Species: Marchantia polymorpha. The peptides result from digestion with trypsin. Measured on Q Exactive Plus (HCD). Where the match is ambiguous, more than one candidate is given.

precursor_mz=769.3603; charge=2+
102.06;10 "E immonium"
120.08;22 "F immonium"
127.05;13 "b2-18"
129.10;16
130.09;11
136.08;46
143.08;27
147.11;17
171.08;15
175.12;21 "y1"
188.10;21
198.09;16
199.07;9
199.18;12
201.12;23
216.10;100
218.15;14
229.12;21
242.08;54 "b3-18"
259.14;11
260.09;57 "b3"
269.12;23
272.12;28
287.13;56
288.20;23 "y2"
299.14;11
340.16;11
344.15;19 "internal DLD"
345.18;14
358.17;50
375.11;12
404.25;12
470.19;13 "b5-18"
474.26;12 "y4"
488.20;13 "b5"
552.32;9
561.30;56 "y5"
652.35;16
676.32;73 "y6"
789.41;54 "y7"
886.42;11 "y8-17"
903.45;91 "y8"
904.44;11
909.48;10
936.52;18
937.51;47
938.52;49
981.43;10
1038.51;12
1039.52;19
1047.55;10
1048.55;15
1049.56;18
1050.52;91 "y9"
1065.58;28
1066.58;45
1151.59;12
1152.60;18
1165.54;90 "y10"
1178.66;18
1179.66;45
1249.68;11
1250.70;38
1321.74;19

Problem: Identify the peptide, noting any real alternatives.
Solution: GSDLDFNLDSGELR (99%)
Probable second peptide in the scan: NTAALQGNITFSVAK (2+), giving 147.11 is y1, 216.10 is b2, 218.15 is y2, 287.13 is b3, 358.17 is b4, 404.25 is y4, 936.52 is y9